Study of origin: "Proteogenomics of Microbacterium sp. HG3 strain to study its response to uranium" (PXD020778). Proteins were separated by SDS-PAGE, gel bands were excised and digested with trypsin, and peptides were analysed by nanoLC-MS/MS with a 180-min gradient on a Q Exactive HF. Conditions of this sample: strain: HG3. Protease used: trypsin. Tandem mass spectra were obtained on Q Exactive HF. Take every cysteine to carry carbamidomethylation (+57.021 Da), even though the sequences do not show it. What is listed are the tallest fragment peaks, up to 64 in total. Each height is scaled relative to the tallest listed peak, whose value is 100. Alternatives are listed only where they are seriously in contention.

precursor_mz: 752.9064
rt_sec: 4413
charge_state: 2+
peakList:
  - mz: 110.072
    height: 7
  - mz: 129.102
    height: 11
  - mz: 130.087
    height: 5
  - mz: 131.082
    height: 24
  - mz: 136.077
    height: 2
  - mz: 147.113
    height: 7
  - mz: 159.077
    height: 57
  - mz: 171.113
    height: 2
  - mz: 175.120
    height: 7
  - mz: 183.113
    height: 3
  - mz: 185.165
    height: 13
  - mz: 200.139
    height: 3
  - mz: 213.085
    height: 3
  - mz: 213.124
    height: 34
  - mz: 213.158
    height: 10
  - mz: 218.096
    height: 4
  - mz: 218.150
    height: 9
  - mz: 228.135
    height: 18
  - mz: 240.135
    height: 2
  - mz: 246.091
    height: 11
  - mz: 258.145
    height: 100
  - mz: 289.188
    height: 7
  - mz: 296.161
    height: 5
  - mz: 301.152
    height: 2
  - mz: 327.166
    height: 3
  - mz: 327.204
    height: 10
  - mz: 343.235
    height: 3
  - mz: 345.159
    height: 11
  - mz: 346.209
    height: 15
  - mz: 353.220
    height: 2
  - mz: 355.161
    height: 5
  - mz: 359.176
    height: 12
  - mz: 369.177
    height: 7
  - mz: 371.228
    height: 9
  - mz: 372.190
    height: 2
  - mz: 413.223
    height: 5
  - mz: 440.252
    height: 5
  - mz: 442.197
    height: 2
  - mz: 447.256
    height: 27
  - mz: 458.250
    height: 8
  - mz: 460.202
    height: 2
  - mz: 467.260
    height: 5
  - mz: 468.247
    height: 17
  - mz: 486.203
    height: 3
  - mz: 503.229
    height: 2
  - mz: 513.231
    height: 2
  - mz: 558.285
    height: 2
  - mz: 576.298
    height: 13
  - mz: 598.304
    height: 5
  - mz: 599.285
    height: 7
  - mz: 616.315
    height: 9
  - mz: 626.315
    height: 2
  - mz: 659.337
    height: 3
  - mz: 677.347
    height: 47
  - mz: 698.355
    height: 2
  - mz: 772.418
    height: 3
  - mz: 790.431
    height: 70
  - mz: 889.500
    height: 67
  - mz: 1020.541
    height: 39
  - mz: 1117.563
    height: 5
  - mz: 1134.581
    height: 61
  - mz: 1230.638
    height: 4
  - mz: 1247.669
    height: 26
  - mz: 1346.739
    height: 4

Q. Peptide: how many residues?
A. It has 15 residues.

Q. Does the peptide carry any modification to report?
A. The answer is no.

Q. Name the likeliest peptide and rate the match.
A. SAVLNMVITETGAAK
P(correct): 99%

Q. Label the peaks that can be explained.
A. 147.11 -> y1; 218.15 -> y2; 289.19 -> y3; 346.21 -> y4; 447.26 -> y5; 576.30 -> y6; 677.35 -> y7; 790.43 -> y8; 889.50 -> y9; 1020.54 -> y10; 1134.58 -> y11; 1247.67 -> y12; 1346.74 -> y13; 159.08 -> b2; 258.15 -> b3; 371.23 -> b4; 616.32 -> b6; 129.10 -> y1-H2O; 130.09 -> y1-NH3; 200.14 -> y2-H2O; 558.29 -> y6-H2O; 659.34 -> y7-H2O; 772.42 -> y8-H2O; 1117.56 -> y11-NH3; 1230.64 -> y12-NH3; 240.14 -> b3-H2O; 353.22 -> b4-H2O; 467.26 -> b5-H2O; 468.25 -> b5-NH3; 598.30 -> b6-H2O; 599.29 -> b6-NH3; 698.36 -> b7-NH3; 131.08 -> a2; 343.24 -> a4; 171.11 -> AV internal; 185.17 -> VL-CO internal; 213.16 -> VL internal; 218.10 -> NM-CO internal; 228.14 -> LN internal; 246.09 -> NM internal; 301.15 -> TGAA internal; 327.20 -> VLN internal; 345.16 -> NMV internal; 359.18 -> LNM internal

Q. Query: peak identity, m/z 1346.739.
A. Peak at m/z 1346.739, assigned y13: the last 13 residues (VLNMVITETGAAK), charge 1+.

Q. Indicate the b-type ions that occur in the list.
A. b2, b3, b4 and b6.

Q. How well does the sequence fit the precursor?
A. Calc. m/z 752.9056, error +1.0 ppm.

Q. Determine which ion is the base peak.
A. Peak at m/z 258.145, assigned b3: the first 3 residues (SAV), charge 1+.